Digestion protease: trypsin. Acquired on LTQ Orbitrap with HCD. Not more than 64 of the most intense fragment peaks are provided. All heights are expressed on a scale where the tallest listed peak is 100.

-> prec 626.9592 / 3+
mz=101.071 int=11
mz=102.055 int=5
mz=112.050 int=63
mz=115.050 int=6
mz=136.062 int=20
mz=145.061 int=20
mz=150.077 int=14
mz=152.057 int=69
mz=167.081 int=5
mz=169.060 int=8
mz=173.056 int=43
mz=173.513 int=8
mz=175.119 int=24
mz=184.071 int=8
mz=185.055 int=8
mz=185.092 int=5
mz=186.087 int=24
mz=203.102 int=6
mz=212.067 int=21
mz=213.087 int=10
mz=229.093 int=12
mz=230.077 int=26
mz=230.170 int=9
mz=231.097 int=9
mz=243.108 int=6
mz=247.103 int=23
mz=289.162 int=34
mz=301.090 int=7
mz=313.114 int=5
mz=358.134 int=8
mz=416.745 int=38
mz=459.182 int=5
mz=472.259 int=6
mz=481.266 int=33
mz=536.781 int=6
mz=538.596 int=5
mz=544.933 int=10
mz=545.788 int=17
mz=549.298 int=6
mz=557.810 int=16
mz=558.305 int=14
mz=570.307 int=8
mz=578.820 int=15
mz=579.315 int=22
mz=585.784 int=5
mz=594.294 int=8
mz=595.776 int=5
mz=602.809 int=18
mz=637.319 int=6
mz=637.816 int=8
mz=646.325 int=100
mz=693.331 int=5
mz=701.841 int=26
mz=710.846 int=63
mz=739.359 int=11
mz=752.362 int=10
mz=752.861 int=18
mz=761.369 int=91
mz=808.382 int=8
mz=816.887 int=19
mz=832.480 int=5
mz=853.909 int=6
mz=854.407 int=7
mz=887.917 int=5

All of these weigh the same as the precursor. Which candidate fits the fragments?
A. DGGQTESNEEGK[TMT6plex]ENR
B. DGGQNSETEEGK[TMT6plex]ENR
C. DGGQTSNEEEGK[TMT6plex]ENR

Answer: A
Number of matched b and y ions: 15 for A, 11 for B and 13 for C.

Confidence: very strong, 99%
Assigned peaks: 101.071 [imm Q]; 102.055 [imm E]; 115.050 [internal GG]; 145.061 [a2]; 173.056 [b2]; 175.119 [y1]; 186.087 [internal GQ]; 203.102 [internal TE-CO]; 212.067 [b3-H2O]; 213.087 [internal TE-H2O]; 230.077 [b3]; 230.170 [whole tag]; 231.097 [internal TE]; 243.108 [internal GGQ]; 289.162 [y2]; 358.134 [b4]; 416.745 [y5²⁺]; 459.182 [b5]; 472.259 [y6-H2O²⁺]; 481.266 [y6²⁺]; 536.781 [y7-H2O²⁺]; 545.788 [y7²⁺]; 594.294 [y8-NH3²⁺]; 602.809 [y8²⁺]; 637.319 [y9-H2O²⁺]; 637.816 [y9-NH3²⁺]; 646.325 [y9²⁺]; 701.841 [y10-H2O²⁺]; 710.846 [y10²⁺]; 752.362 [y11-H2O²⁺]; 752.861 [y11-NH3²⁺]; 761.369 [y11²⁺]; 816.887 [y12-NH3²⁺]; 832.480 [y5]; 853.909 [y13²⁺]; 854.407 [y13²⁺ 13C]